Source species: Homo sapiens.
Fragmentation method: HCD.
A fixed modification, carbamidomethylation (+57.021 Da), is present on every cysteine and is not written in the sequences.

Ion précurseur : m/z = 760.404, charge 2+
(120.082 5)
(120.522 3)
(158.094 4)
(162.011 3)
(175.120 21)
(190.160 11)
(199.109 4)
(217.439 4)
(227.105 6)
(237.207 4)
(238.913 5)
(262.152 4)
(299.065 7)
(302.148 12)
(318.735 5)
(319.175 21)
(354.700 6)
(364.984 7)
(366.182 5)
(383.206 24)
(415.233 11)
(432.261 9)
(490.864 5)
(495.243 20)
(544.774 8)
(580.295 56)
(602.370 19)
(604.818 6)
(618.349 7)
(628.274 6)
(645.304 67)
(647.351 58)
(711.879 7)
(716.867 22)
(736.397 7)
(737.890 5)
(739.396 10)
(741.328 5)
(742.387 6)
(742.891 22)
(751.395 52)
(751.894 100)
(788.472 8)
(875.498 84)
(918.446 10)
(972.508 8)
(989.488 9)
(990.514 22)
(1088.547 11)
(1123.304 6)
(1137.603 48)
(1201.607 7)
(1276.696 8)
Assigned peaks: imm(F) 120.082; y(1)-NH3 158.094; y(1) 175.120; a(2) 199.109; b(2) 227.105; y(2) 262.152; y(3)-NH3 302.148; y(3) 319.175; b(3)-NH3 366.182; b(3) 383.206; y(4)-NH3 415.233; y(4) 432.261; b(9)++ 495.243; b(10)++ 544.774; y(6) 602.370; b(5)-NH3 628.274; b(5) 645.304; y(12)++ 647.351; y(13)++ 711.879; precursor-H2O++ 751.395; precursor-NH3++ 751.894; y(8) 788.472; y(9) 875.498; b(8) 918.446; y(10)-H2O 972.508; b(9) 989.488; y(10) 990.514; b(10) 1088.547; y(11) 1137.603; y(12)-NH3 1276.696
Candidates:
1) PERFDSSVAVLGSR, very strong
Modifications: none; Calculated monoisotopic mass: 1518.7791 Da; Source protein: E3 ubiquitin-protein ligase TRIM69 (TRIM69, Q86WT6); Position in protein: 358-371; Taxon: Homo sapiens; Precursor neutral mass: 1518.793 Da